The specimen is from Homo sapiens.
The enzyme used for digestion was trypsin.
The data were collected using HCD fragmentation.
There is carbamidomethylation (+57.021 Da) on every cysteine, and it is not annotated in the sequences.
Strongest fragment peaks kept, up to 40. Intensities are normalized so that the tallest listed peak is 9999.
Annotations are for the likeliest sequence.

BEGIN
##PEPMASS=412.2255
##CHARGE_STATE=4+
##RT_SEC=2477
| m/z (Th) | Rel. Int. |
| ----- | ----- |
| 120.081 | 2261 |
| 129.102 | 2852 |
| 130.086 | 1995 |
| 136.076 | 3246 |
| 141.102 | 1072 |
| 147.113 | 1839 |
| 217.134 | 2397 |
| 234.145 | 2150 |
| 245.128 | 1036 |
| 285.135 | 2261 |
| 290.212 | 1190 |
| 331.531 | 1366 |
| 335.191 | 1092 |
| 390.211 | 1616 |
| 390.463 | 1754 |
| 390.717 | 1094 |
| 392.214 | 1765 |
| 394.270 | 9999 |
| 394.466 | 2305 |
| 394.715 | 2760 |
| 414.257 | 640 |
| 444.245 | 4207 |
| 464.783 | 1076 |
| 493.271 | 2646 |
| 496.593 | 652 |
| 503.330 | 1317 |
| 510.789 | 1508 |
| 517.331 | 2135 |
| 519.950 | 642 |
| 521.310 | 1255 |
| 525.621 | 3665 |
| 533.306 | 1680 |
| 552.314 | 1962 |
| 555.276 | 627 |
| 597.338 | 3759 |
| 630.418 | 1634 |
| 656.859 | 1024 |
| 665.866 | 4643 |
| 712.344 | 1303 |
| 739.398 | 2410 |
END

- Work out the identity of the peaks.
  120.08 [immonium F], 129.10 [y1-H2O+], 130.09 [y1-NH3+], 136.08 [immonium Y], 141.10 [a2+], 147.11 [y1+], 217.13 [internal PF-CO], 234.15 [y2+], 245.13 [internal PF], 285.14 [internal FH], 335.19 [y3+], 392.21 [y4+], 394.47 [y13++++], 394.72 [y13++++ M+1], 444.25 [y11+++], 493.27 [y12+++], 525.62 [y13+++], 533.31 [y9++], 555.28 [y5+], 597.34 [y10++], 656.86 [y11-H2O++], 665.87 [y11++], 739.40 [y12++]

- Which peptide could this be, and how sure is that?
  APFHQLRIQYGTSK, 99%